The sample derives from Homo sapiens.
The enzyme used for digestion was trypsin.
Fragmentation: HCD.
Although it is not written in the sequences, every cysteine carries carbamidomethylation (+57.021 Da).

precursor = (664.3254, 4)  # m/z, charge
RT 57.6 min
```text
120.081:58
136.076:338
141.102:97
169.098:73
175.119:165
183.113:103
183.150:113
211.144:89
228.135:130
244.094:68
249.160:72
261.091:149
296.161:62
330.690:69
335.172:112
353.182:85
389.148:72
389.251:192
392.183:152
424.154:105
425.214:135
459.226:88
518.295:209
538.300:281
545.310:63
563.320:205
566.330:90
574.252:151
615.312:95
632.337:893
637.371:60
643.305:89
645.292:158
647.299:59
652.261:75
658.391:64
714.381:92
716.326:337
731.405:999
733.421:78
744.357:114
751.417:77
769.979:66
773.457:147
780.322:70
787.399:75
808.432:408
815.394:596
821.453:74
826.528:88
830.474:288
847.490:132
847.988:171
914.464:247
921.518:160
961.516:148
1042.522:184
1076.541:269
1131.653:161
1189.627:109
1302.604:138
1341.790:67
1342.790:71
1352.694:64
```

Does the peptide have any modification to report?
Modifications to report: none.

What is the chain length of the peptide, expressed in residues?
Its length is 23 residues.

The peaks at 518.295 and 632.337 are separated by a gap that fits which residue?
Between the peaks lies a gap of 114.042, matching asparagine (N), for which the residue mass is 114.043.

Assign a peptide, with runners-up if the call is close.
APPTYDAVVQMEYLDMVVNETLR
Assignment confidence: 99%

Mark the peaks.
136.076 (Y immonium), 141.102 (a2), 169.098 (b2), 175.119 (y1), 228.135 (int VQ), 244.094 (int NE), 261.091 (int ME), 296.161 (int PPT), 389.148 (int QME), 389.251 (y3), 392.183 (int YLD), 424.154 (int MEY), 459.226 (int PPTY), 518.295 (y4), 574.252 (int PPTYD), 615.312 (y5-NH3), 632.337 (y5), 645.292 (b6), 714.381 (y6-NH3), 716.326 (b7), 731.405 (y6), 787.399 (a8), 815.394 (b8), 830.474 (y7), 914.464 (b9), 961.516 (y8), 1042.522 (b10), 1076.541 (y9), 1189.627 (y10), 1302.604 (b12), 1352.694 (y11)